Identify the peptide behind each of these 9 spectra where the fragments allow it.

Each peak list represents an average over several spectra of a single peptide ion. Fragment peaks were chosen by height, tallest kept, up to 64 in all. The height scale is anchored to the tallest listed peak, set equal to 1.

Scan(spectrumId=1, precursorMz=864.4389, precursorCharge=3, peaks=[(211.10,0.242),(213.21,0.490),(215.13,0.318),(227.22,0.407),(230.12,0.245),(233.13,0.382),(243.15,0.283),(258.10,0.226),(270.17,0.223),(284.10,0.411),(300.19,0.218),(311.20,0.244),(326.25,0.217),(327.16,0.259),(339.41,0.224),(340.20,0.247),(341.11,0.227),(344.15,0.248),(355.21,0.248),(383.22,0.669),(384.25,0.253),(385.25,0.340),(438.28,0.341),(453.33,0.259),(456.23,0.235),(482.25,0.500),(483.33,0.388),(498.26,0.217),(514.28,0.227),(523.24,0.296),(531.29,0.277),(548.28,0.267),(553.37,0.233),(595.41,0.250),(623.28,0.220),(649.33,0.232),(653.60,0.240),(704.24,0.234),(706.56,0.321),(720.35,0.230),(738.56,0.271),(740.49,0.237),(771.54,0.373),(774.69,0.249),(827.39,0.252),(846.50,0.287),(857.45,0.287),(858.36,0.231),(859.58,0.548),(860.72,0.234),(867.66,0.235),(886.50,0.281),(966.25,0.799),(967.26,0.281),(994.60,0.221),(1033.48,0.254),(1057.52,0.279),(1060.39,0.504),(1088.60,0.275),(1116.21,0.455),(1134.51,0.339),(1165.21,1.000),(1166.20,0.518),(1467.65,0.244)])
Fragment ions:
548.28  y5+
649.33  y6+ +T
720.35  y7+ +A
857.45  y8+ +H
1057.52  y10+ +TV
653.60  y12++ +M[+15.9949]T
738.56  y14++ +GL
859.58  y16++ +IE
213.21  b2+ +VI
327.16  b3+ +N
704.24  b6+ +DN[+0.9840]F
258.10  y2-NH3+
531.29  y5-NH3+
846.50  a8+
1088.60  a10+
Rank 1: VINDN[+0.9840]FGIIEGLM[+15.9949]TTVHATTATQK
Estimated confidence: likely
Could also be: VIN[+0.9840]DNFGIIEGLM[+15.9949]TTVHATTATQK [long shot]

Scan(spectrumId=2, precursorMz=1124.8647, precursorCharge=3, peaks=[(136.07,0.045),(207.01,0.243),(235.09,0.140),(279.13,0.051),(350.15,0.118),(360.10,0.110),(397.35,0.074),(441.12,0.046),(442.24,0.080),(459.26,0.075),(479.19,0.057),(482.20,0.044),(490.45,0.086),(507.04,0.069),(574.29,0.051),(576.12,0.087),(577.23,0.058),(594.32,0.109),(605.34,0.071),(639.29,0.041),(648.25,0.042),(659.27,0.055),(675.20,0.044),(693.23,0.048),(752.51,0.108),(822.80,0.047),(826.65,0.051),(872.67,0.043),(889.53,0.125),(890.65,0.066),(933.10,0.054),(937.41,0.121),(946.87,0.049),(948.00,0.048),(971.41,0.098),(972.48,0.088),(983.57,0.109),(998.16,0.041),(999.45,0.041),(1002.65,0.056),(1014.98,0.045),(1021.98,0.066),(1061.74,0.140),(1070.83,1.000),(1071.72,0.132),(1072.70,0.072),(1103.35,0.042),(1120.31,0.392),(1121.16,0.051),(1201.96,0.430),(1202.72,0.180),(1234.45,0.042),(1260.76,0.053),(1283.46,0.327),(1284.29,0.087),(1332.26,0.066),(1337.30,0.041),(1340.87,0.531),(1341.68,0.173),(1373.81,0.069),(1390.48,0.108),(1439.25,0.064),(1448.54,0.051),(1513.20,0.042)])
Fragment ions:
490.45  y4+
605.34  y5+ +D
752.51  y6+ +F
889.53  y7+ +H
1260.76  y10+ +ENQ
1373.81  y11+ +L
937.41  y15++
1021.98  y17++ +VA
1070.83  y18++ +P
1120.31  y19++ +V
1201.96  y20++ +Y
1283.46  y21++ +Y
1340.87  y22++ +D
1390.48  y23++ +V
235.09  b2+ +SF
350.15  b3+ +D
479.19  b4+ +E
594.32  b5+ +D
693.23  b6+ +V
971.41  b8+ +DY
1061.74  y18-H2O++
207.01  a2+
576.12  b5-H2O+ or y14-H2O+++
136.07  imm Y
890.65  y7+ 13C
Rank 1: SFDEDVDYYVPVAEIEKLENQHFDEITK
Estimated confidence: near certain
Could also be: n/a
Modifications: none
Chemical formula: C152H222N34O53

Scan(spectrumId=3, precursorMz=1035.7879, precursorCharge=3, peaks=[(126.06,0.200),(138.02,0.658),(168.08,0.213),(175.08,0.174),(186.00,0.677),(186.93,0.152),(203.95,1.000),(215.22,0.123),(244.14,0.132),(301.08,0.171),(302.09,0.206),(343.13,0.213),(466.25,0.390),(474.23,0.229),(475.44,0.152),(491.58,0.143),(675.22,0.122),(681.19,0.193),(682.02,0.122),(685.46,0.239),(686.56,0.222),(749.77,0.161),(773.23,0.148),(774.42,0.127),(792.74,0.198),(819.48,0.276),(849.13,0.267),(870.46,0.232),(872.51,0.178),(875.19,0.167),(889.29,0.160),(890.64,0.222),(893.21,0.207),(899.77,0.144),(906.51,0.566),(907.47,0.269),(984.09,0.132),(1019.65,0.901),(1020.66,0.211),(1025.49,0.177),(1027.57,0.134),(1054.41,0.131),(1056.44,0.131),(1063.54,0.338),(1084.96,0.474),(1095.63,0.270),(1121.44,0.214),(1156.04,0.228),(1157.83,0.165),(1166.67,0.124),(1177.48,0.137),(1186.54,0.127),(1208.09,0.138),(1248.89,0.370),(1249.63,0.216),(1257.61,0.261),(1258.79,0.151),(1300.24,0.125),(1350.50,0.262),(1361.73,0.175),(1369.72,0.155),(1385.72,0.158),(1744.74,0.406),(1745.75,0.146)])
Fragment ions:
244.14  y3+ +GAP
343.13  y4+ +V
474.23  y5+ +M
675.22  y8+ +GSG
889.29  y10+ +N[+0.9840]V
1361.73  y14+
1744.74  b15+
1166.67  b20++
1745.75  b15+ 13C
Rank 1: VIDHYEN[+0.9840]PRNVGSFDNNDEN[+0.9840]VGSGMVGAP
Estimated confidence: long shot
Could also be: VIDHYEN[+0.9840]PRN[+0.9840]VGSFDNNDENVGSGMVGAP [long shot]; VIDHYEN[+0.9840]PRNVGSFDNN[+0.9840]DENVGSGMVGAP [long shot]; VIDHYEN[+0.9840]PRNVGSFDN[+0.9840]NDENVGSGMVGAP [long shot]

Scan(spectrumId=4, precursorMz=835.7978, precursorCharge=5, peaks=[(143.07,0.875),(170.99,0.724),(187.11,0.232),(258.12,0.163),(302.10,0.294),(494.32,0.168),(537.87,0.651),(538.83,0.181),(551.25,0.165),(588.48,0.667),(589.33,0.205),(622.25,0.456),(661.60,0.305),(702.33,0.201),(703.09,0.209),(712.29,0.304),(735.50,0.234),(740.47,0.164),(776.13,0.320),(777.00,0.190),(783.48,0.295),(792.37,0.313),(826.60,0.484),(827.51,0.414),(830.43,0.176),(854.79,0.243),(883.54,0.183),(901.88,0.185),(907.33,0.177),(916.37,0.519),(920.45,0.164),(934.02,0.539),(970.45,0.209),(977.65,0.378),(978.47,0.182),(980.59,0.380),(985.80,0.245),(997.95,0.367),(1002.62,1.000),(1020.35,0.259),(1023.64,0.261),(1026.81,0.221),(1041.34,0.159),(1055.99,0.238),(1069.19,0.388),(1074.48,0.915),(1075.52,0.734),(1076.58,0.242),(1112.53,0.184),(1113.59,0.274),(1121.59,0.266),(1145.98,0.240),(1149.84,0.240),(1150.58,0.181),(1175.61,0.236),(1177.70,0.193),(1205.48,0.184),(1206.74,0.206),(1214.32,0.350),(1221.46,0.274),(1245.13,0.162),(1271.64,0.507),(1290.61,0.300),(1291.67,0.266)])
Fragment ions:
494.32  y4+
712.29  y6+ +AF
783.48  y7+ +A
920.45  y8+ +H
977.65  y9+ +G
1074.48  y10+ +P
537.87  y10++
1175.61  y11+ +T
588.48  y11++
1290.61  y12+ +D
702.33  y13++ +L
776.13  y14++ +F
826.60  y15++ +T
1149.84  y21++
1214.32  y22++ +E
985.80  y27+++
1069.19  y29+++ +HI
170.99  b2+ +VA
258.12  b3+ +S
143.07  a2+
978.47  y9+ 13C
1075.52  y10+ 13C
1291.67  y12+ 13C
Rank 1: VASGEAGGITQHIGAYHVETEN[+0.9840]GMITFLDTPGHAAFTSMR
Estimated confidence: near certain
Could also be: n/a
Modifications: deamidation on N22
Chemical formula: C181H276N50O60S2

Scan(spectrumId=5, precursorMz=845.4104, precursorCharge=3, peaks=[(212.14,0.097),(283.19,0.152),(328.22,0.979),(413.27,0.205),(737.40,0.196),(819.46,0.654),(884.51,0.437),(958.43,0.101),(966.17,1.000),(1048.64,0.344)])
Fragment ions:
819.46  y15++
328.22  b3+ +VDI
212.14  b4-H2O++
413.27  a4+
Rank 1: VDILVNNAGGGGPKPFDM[+15.9949]PMADFR
Estimated confidence: long shot
Could also be: VDILVNNAGGGGPKPFDMPM[+15.9949]ADFR [long shot]

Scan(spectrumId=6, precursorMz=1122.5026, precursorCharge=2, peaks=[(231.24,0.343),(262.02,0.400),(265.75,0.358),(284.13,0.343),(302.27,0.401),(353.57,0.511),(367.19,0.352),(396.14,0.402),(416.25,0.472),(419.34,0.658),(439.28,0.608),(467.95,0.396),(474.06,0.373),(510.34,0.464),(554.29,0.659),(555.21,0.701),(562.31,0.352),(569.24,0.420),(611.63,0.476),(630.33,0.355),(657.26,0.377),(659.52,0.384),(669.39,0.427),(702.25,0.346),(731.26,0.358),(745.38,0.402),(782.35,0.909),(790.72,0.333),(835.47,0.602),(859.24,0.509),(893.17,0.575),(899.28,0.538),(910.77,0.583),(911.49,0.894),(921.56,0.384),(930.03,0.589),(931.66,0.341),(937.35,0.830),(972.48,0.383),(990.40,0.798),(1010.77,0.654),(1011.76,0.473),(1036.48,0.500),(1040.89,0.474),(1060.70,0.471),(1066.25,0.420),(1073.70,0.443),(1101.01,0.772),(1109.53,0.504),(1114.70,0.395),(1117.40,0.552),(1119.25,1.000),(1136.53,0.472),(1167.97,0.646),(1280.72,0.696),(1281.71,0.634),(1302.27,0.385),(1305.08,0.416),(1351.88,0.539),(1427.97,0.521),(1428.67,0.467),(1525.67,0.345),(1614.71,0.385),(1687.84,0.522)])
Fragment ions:
439.28  y3+ +YEK
554.29  y4+ +D
782.35  y6+ +EV
911.49  y7+ +E
1109.53  y9+ +VV
1428.67  y12+ +FN[+0.9840]G
1614.71  y14+ +AD
930.03  y16++ +PF
630.33  b6+
Rank 1: VNDGPFADFN[+0.9840]GVVEEVDYEK
Estimated confidence: likely
Could also be: VN[+0.9840]DGPFADFNGVVEEVDYEK [long shot]

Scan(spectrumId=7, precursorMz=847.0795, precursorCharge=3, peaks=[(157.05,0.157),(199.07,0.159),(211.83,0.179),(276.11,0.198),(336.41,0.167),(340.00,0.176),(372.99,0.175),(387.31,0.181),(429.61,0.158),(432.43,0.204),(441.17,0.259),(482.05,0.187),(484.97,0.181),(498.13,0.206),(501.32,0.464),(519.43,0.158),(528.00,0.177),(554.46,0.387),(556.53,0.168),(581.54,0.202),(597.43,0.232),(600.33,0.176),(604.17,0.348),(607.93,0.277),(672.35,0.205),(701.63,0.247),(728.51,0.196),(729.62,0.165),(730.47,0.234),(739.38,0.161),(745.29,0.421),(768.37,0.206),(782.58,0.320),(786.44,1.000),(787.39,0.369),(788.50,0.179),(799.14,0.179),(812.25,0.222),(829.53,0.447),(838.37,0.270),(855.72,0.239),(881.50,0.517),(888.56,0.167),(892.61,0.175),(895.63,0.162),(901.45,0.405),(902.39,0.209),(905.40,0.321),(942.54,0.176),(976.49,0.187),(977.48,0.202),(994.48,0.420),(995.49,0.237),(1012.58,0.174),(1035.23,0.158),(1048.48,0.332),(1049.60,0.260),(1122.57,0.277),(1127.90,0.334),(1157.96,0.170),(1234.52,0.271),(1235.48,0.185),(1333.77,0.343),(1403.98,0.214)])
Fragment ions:
276.11  y2+ +TR
501.32  y4+ +PQ
786.44  y7+ +GPM
901.45  y8+ +D
1048.48  y9+ +F
1234.52  y11+ +DA
1333.77  y12+ +V
881.50  b8+
994.48  b9+ +L
554.46  b10++ +L
604.17  b11++ +V
157.05  y1-H2O+
768.37  y7-H2O+
976.49  b9-H2O+
787.39  y7+ 13C
902.39  y8+ 13C
995.49  b9+ 13C
1049.60  y9+ 13C
1235.48  y11+ 13C
Rank 1: VM[+15.9949]SM[+15.9949]VDSVLLVVDAFDGPMPQTR
Estimated confidence: near certain
Could also be: n/a
Modifications: oxidation on M2 and oxidation on M4
Chemical formula: C109H179N27O36S3

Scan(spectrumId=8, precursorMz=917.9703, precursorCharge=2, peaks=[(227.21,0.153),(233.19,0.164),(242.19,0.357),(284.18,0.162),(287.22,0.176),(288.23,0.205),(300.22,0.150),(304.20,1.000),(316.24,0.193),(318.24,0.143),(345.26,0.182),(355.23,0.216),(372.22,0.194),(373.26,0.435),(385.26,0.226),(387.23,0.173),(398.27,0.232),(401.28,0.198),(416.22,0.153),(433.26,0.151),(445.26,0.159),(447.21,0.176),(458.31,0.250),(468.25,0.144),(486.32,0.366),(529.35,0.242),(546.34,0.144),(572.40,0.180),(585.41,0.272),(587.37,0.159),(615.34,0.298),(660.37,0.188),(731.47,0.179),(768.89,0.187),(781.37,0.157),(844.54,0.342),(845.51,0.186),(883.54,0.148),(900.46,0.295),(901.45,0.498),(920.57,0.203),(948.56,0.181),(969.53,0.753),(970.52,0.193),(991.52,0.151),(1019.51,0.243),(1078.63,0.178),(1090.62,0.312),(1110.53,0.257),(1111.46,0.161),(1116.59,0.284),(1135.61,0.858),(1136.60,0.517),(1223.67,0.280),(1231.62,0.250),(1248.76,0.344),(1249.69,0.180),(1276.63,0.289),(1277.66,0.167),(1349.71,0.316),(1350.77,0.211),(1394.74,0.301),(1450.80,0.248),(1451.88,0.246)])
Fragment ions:
288.23  y2+ +IR
1078.63  y9+
1135.61  y10+ +G
1248.76  y11+ +I
1349.71  y12+ +T
1450.80  y13+ +T
284.18  b2+ +WP
385.26  b3+ +T
486.32  b4+ +T
587.37  b5+ +T
468.25  b4-H2O+
458.31  a4+
844.54  y7+ or b8+
991.52  b9+ or y8+
1136.60  y10+ 13C
1249.69  y11+ 13C
1350.77  y12+ 13C
1451.88  y13+ 13C
Rank 1: WPTTTIGSFPQTTEIR
Estimated confidence: near certain
Could also be: n/a
Modifications: none
Chemical formula: C83H127N21O26

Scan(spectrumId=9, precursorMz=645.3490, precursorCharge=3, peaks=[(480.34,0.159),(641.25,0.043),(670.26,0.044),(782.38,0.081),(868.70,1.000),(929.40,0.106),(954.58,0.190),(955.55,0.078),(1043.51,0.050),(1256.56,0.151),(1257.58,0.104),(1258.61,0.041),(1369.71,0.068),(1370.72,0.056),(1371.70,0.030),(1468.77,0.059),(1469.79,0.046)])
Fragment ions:
480.34  y4+
954.58  y8+
868.70  y16++
670.26  b13++
955.55  y8+ 13C
Rank 1: VVSGGTDNHLFLVDL[+6.0201]VDK
Estimated confidence: toss-up
Could also be: n/a

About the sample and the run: The sample was prepared from Escherichia coli. Peptide fragmentation: HCD. The fragment scans are low resolution (about ±0.5 m/z).